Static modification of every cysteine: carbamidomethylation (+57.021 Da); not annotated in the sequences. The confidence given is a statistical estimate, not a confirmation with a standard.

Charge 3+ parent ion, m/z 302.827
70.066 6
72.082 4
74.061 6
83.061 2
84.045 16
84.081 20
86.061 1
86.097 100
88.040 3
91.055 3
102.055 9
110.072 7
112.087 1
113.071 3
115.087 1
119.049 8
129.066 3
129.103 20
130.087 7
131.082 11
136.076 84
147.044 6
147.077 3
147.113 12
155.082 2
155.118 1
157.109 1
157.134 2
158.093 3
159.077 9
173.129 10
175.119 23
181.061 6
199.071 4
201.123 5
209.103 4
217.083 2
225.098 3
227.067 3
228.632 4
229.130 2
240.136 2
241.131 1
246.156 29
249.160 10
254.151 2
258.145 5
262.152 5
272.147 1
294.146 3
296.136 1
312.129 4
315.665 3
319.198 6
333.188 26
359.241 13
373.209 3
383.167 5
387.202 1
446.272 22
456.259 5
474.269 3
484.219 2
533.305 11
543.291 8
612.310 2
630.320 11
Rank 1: YLSSHATK
Match confidence: 0.99
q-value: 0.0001
From protein: Ketosamine-3-kinase (Fn3krp, Q8K274)
Residues: 95-102
Species: Mus musculus
Neutral mass: 905.459 Da
Order taken from the database: Y1-L2, A6-T7
Matched peaks: [(74.061, "y1^2"), (84.081, "immonium K-NH3"), (86.097, "immonium L/I"), (110.072, "immonium H"), (129.103, "y1-H2O"), (130.087, "y1-NH3"), (136.076, "immonium Y"), (147.113, "y1"), (173.129, "internal LS-CO"), (201.123, "internal LS"), (209.103, "internal HA"), (225.098, "internal SH"), (228.632, "y4^2"), (249.160, "a2"), (272.147, "y5^2"), (296.136, "internal SHA"), (312.129, "internal SSH"), (315.665, "y6^2"), (319.198, "y3"), (383.167, "internal SSHA"), (456.259, "y4"), (543.291, "y5"), (612.310, "y6-H2O"), (630.320, "y6")]

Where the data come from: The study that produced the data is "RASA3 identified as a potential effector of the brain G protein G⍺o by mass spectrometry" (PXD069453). The sample was prepared from Mus musculus. Sample conditions: material: whole brain lysate immunoprecipitate; treatment: control IgG IP; extract: gel plug in-gel tryptic digest. Enzymatic digestion was performed using trypsin. Instrument of acquisition: Q Exactive Plus.